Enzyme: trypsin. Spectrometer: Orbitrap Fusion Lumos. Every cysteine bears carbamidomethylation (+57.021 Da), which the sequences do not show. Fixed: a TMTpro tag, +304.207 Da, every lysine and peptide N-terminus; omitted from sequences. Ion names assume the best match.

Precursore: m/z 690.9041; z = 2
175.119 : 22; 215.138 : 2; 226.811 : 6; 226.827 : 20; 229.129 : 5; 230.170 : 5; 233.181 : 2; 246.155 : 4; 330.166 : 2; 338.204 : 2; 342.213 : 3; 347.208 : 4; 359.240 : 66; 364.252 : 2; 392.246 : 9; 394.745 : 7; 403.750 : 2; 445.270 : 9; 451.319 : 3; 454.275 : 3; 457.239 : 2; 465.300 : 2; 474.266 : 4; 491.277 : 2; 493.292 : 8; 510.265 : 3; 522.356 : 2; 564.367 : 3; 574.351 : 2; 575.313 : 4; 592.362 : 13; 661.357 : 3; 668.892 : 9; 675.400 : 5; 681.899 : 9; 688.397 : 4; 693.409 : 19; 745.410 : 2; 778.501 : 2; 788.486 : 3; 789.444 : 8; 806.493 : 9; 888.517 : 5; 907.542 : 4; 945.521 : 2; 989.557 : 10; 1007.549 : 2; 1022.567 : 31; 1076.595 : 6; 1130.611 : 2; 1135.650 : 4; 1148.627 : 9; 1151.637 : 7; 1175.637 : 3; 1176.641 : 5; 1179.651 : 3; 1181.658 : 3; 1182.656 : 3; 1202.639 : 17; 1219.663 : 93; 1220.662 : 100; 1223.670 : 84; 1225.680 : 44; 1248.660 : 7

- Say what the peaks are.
  y1 +R = 175.12 | y2 +A = 246.16 | y3 +L = 359.24 | y4 +D = 474.27 | y5 +T = 575.31 | y6 +I = 688.40 | y7 +T = 789.44 | y8 +V = 888.52 | y9 +T = 989.56 | b1 +S = 392.25 | b2 +T = 493.29 | b3 +V = 592.36 | b4 +T = 693.41 | b5 +I = 806.49 | b6 +T = 907.54 | b7 +D = 1022.57 | b8 +L = 1135.65 | y2-NH3 = 229.13 | y3-NH3 = 342.21 | y4-NH3 = 457.24 | b3-H2O = 574.35 | b4-H2O = 675.40 | b5-H2O = 788.49 | a1 = 364.25 | a2 = 465.30 | a3 = 564.37 | a5 = 778.50 | precursor-H2O++ = 681.90 | int. ITD = 330.17

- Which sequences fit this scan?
  - STVTITDLAR: secure, 99%